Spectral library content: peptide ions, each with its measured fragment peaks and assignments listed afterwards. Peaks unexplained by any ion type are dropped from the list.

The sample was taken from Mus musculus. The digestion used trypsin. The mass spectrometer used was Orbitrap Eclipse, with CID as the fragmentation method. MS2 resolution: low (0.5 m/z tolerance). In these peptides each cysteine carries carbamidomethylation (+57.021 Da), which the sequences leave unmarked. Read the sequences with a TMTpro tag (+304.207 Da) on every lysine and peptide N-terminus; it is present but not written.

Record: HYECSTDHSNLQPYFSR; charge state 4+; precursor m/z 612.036
<peaks>
335.19 | 9.34% (y5++)
367.75 | 8.57% (b3++)
409.27 | 5.72% (y3)
442.33 | 8.53% (b1)
512.71 | 22.33% (y8++ or b10+++)
550.37 | 34.55% (b11+++)
556.08 | 38.45% (y9++)
572.18 | 4.67% (y4)
587.37 | 9.05% (b2-H2O)
593.18 | 96.92% (b12+++)
667.94 | 4.83% (b8++)
669.33 | 100.00% (y5)
670.42 | 34.89% (y5 13C)
768.55 | 10.68% (b10++)
797.37 | 7.48% (y6)
825.08 | 36.62% (b11++)
856.71 | 10.69% (y14++)
889.15 | 30.10% (b12++)
</peaks>
Certainty: 99%

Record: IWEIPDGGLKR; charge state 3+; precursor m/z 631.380
<peaks>
417.92 | 100.00% (y5++)
475.34 | 34.63% (y6++)
580.62 | 59.59% (y8++)
720.56 | 14.68% (y3)
733.46 | 20.41% (b3)
738.04 | 40.13% (y10++)
846.60 | 12.10% (b4)
859.53 | 12.19% (b10++)
1046.52 | 9.65% (y7)
1058.54 | 49.05% (b6)
</peaks>
Certainty: 95%

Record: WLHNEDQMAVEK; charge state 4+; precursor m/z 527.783
<peaks>
290.79 | 8.91% (y2++)
340.40 | 11.59% (y3++)
451.42 | 29.59% (y1)
452.43 | 5.02% (y1 13C)
562.35 | 2.15% (y2-H2O)
580.39 | 34.40% (y2)
581.54 | 8.59% (y2 13C)
614.27 | 5.06% (b7++)
679.66 | 19.68% (y3 or b8++)
715.68 | 100.00% (b9++)
765.26 | 50.29% (b10++)
</peaks>
Certainty: 99%